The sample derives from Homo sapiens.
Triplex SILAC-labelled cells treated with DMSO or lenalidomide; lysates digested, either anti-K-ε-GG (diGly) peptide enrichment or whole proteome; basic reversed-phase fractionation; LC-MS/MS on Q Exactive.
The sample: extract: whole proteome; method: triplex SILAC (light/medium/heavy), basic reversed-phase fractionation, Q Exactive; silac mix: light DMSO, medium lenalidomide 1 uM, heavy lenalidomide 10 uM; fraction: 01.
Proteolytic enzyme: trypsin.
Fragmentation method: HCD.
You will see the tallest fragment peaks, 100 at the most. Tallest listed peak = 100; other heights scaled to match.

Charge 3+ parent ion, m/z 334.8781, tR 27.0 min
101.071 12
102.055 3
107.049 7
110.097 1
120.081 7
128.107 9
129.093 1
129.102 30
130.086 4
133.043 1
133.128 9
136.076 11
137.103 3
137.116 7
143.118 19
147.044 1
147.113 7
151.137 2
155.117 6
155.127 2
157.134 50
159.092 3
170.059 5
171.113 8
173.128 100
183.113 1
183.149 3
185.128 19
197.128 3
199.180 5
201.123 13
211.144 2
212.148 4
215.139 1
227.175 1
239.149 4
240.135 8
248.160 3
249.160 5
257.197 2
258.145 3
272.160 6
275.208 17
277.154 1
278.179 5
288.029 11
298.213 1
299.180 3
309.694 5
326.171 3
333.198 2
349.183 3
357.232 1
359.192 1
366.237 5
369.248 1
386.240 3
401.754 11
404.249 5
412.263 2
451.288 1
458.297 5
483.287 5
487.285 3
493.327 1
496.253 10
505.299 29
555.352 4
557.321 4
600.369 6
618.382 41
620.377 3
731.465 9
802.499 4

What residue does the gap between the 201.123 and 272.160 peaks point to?
The spacing comes out at 71.037. That corresponds to alanine (A), residue mass 71.037.

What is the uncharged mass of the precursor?
It is 1001.612 Da, since (m/z − 1.00728) × 3 gives that value.

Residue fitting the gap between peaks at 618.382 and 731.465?
For a gap of 113.083, the match is leucine or isoleucine (L/I), with residue mass 113.084.

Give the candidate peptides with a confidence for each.
#1 TVALLTEKK (99%)

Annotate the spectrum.
immonium E at 102.055, y1-H2O at 129.102, y1-NH3 at 130.086, int(VA-CO) at 143.118, y1 at 147.113, int(AL-CO) at 157.134, int(VA) at 171.113, a2 at 173.128, b2-H2O at 183.113, int(AL) at 185.128, int(LT-H2O) at 197.128, int(LL-CO) at 199.180, b2 at 201.123, int(LT) at 215.139, int(LL) at 227.175, int(EK-H2O) at 240.135, y2-H2O at 257.197, int(EK) at 258.145, b3 at 272.160, y2 at 275.208, int(ALL) at 298.213, y5²⁺ at 309.694, y6-H2O²⁺ at 357.232, int(TEK) at 359.192, y6²⁺ at 366.237, y3-H2O at 386.240, y7²⁺ at 401.754, y3 at 404.249, y8²⁺ at 451.288, y4-H2O at 487.285, y4 at 505.299, y5-H2O at 600.369, y5 at 618.382, y6 at 731.465, y7 at 802.499

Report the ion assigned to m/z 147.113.
m/z 147.113 is identified as y1, representing the last residue (K), charge 1+.

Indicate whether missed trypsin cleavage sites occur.
It contains 1, located after K8.

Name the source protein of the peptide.
Mitochondrial inner membrane m-AAA protease component AFG3L2 (AFG3L2, Q9Y4W6), residues 712 to 720.

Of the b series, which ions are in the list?
b2 and b3.